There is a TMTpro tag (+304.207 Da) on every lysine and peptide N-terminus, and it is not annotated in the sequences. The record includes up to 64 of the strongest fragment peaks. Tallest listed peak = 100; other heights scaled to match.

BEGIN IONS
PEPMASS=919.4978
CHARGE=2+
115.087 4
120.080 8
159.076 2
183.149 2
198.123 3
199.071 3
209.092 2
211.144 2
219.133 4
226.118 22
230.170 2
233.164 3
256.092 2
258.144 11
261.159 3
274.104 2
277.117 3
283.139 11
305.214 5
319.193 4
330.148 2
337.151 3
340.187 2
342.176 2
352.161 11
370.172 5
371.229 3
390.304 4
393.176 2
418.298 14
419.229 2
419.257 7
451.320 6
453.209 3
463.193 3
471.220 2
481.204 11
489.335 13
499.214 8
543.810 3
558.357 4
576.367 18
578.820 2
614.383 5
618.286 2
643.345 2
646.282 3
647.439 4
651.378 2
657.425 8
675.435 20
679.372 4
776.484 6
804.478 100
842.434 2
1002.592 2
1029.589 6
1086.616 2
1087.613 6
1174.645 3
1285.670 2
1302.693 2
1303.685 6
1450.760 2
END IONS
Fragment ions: 219.133 -> y_2 +TV | 418.298 -> b_1 +L | 489.335 -> b_2 +A | 576.367 -> b_3 +S | 675.435 -> b_4 +V | 804.478 -> b_5 +E | 1029.589 -> b_7 +PQ | 1086.616 -> b_8 +G | 1302.693 -> b_10 +SE | 258.144 -> y_3-H2O | 371.229 -> y_4-H2O | 558.357 -> b_3-H2O | 657.425 -> b_4-H2O | 1285.670 -> b_10-NH3 | 390.304 -> a_1 | 647.439 -> a_4 | 776.484 -> a_5 | 159.076 -> int AS | 198.123 -> int PQ-CO | 226.118 -> int PQ | 233.164 -> int FL-CO | 256.092 -> int GSE-H2O | 261.159 -> int FL | 274.104 -> int GSE | 277.117 -> int EF | 283.139 -> int PQG | 370.172 -> int PQGS | 419.229 -> int FLGT | 499.214 -> int PQGSE | 646.282 -> int PQGSEF | 120.080 -> F immonium | 305.214 -> tag ion
Peptide matches:
* LASVEPQGSEFLGTV (99%)
Elemental formula: C76[13C]7H133N17[15N]2O27
Calculated mass: 1836.9794 Da
Error: +0.9 ppm
Cleavages seen: 9 of 14
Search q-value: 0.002
Source protein: Basal cell adhesion molecule (Bcam, Q9R069)
Residues: 72-86
Taxon: Mus musculus
Specificity: one end was not made by the enzyme
Order not fixed by the main ion series: P6-Q7, S9-E10, F11-G13, T14-V15

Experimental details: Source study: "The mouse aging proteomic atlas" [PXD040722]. The sample was prepared from Mus musculus. Proteins were digested with trypsin. Instrument used: Orbitrap Fusion Lumos.